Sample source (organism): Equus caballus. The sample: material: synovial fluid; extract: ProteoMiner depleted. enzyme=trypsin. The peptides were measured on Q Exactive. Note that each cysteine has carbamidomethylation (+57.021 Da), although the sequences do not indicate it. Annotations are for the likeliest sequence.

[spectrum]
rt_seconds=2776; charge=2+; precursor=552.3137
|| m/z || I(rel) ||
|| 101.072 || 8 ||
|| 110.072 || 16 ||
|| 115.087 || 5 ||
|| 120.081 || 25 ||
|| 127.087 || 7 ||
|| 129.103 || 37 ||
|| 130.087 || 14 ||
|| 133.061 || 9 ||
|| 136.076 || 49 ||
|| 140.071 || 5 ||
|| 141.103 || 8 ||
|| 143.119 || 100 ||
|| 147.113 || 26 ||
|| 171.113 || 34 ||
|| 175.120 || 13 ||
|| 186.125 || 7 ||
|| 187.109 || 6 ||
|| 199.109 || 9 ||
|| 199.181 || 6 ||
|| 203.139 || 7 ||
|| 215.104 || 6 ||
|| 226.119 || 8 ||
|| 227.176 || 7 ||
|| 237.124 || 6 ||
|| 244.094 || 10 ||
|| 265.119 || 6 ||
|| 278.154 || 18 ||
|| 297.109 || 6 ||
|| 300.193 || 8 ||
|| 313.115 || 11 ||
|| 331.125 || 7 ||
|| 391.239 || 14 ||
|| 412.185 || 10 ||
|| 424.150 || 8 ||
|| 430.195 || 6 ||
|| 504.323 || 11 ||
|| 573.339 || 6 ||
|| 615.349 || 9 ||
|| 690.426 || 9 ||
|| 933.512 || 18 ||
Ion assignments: 147.113: y1+ | 278.154: y2+ | 391.239: y3+ | 504.323: y4+ | 690.426: y6+ | 933.512: y8+ | 171.113: b2+ | 129.103: y1-H2O+ | 130.087: y1-NH3+ | 143.119: a2+ | 187.109: internal SV | 199.181: internal LL-CO | 215.104: internal VD | 227.176: internal LL | 244.094: internal DQ | 300.193: internal SVL | 313.115: internal DQS-H2O | 331.125: internal DQS | 430.195: internal VDQS | 101.072: Imm-Q
Assignment: AVDQSVLLMK
ID confidence: 0.99
Mods: none | Elemental formula: C48H86N12O15S | Precursor error: +6.5 ppm | Matched intensity: 62% | Cleavages seen: 6 of 9 | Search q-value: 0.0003 | Measured neutral mass: 1102.613 Da | Order not fixed by the main ion series: A1-V2, D3-Q4, S5-V6